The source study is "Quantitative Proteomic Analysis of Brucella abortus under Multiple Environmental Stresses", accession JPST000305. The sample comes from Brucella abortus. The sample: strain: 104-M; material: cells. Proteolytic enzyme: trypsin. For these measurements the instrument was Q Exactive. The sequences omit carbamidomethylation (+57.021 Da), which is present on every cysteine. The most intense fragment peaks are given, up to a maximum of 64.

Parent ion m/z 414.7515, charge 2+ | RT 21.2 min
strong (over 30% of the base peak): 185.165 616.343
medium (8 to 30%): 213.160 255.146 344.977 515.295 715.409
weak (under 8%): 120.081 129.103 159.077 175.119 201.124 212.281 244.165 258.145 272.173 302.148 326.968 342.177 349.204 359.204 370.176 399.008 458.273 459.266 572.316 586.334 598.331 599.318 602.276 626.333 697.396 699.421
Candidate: IVTGVSPR [very high]
PTMs: none; Monoisotopic mass: 827.4865 Da; Mass error: +2.3 ppm; Share of listed intensity explained: 79%; Bond coverage: 7 of 7; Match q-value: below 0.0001; Observed mass: 827.488 Da; Stretches of unproven order: none
Peak identities: TG internal = 159.077 | y1 = 175.119 | a2 = 185.165 | VT internal = 201.124 | b2 = 213.160 | y2-NH3 = 255.146 | VTG internal = 258.145 | y2 = 272.173 | y3-NH3 = 342.177 | y7-H2O²⁺ = 349.204 | y3 = 359.204 | y4 = 458.273 | y5 = 515.295 | y6-H2O = 598.331 | y6-NH3 = 599.318 | y6 = 616.343 | y7-H2O = 697.396 | y7 = 715.409